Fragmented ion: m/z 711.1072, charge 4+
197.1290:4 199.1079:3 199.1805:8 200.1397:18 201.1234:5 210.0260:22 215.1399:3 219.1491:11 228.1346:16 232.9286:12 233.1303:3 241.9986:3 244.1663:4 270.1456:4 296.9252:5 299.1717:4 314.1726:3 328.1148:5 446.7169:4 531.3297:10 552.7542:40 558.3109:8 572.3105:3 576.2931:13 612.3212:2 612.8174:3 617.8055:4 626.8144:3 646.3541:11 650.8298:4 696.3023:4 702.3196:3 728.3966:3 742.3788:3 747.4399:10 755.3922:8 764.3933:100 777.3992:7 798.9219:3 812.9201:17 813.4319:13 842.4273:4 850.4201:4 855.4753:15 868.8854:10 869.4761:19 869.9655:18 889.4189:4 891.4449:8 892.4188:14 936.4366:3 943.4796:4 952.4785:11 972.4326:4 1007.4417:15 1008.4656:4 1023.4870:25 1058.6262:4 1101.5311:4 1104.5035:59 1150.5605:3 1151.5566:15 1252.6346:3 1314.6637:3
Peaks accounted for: y4 (531.3297), y5 (646.3541), y6 (777.3992), y7 (892.4188), y7 2+ (446.7169), y8 (1007.4417), y9 (1104.5035), y9 2+ (552.7542), y15 2+ (868.8854), y18 2+ (1023.4870), y20 2+ (1101.5311), b2 (228.1346), b3 (299.1717), a2 (200.1397), int(PAT) (270.1456), int(AIE) (314.1726), int(PDD) (328.1148)
ID: NLAIEVGVPVIPATDPLPDDMDEVKR with a potassium ion in place of a proton (+37.956 Da); the site is not settled
Probability: 0.40
Not ruled out: something else, 0.60
Neutral mass: 2840.400 Da

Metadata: Proteins were proteolysed with trypsin. Instrument of acquisition: Q Exactive.